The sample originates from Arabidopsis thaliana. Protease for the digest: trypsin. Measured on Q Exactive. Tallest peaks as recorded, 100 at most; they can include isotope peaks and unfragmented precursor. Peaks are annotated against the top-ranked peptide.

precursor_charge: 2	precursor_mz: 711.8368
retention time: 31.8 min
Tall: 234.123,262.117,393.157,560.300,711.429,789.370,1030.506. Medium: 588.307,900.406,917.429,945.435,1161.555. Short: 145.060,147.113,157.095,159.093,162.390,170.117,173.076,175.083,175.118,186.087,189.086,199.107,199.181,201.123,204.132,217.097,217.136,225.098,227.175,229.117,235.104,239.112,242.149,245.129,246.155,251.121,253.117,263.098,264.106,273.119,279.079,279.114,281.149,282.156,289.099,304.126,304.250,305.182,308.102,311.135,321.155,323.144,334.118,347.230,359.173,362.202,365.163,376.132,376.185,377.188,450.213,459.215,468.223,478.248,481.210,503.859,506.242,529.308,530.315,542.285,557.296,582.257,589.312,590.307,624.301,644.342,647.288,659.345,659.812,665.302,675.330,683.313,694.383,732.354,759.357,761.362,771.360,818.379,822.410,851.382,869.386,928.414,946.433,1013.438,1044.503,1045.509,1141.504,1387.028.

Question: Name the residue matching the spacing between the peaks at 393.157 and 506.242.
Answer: Here the gap is 113.085, a match for leucine or isoleucine (L/I) with its residue mass of 113.084.

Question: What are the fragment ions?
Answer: 147.11 -> y1, 204.13 -> y2, 305.18 -> y3, 362.20 -> y4, 560.30 -> y6, 675.33 -> y7, 732.35 -> y8, 789.37 -> y9, 917.43 -> y10, 459.22 -> y10²⁺, 1030.51 -> y11, 1161.56 -> y12, 262.12 -> b2, 393.16 -> b3, 506.24 -> b4, 542.29 -> y6-H2O, 771.36 -> y9-H2O, 900.41 -> y10-NH3, 450.21 -> y10-H2O²⁺, 376.13 -> b3-NH3, 234.12 -> a2, 365.16 -> a3, 478.25 -> a4, 186.09 -> int QG, 199.11 -> int PT, 217.14 -> int MI-CO, 242.15 -> int IQ, 245.13 -> int MI, 251.12 -> int FM-CO, 279.11 -> int FM

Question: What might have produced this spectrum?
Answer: NFMIQGGDPTGTGK - 0.99